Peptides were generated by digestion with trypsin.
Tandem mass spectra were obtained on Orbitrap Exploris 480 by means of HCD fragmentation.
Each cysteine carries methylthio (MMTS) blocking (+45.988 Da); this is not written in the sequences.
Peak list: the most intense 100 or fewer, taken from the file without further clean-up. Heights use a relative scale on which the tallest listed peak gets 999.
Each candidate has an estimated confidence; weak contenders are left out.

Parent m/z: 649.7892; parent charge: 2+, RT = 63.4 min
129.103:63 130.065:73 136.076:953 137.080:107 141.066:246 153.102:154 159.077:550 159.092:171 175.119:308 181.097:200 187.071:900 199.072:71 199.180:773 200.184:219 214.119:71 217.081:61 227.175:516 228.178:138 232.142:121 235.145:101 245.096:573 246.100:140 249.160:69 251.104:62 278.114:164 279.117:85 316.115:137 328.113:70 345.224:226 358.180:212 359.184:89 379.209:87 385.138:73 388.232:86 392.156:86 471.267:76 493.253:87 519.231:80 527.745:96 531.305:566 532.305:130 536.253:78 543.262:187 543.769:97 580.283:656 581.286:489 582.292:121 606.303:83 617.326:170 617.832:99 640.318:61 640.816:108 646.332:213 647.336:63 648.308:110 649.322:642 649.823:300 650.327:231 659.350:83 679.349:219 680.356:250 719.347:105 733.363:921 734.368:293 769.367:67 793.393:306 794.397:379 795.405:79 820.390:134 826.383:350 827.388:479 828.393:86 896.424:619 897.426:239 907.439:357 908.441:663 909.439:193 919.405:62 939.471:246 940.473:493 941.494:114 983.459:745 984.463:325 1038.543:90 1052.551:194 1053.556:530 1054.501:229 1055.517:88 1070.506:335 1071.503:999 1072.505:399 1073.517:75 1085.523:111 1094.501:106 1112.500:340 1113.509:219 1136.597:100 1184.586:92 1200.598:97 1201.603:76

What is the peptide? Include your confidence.
GEESYSDWGLR
Match probability: 99%

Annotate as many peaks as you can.
ion	m/z
immonium Y	136.076
immonium Y isotope	137.080
a2	159.077
immonium W	159.092
y1	175.119
b2	187.071
b3	316.115
y3	345.224
y6-18^2	358.180
b4-18	385.138
y4	531.305
y4 isotope	532.305
y5	646.332
y5 isotope	647.336
y6	733.363
y6 isotope	734.368
y7	896.424
y7 isotope	897.426
y8	983.459
y8 isotope	984.463
y9	1112.500
y9 isotope	1113.509
Probably co-isolated: LLYNNVSNFGR [z=2] - b2 227.175, y2 232.142, y3 379.209, y4 493.253, y5 580.283, y6 679.349, y7 793.393, y8 907.439, y9 1070.506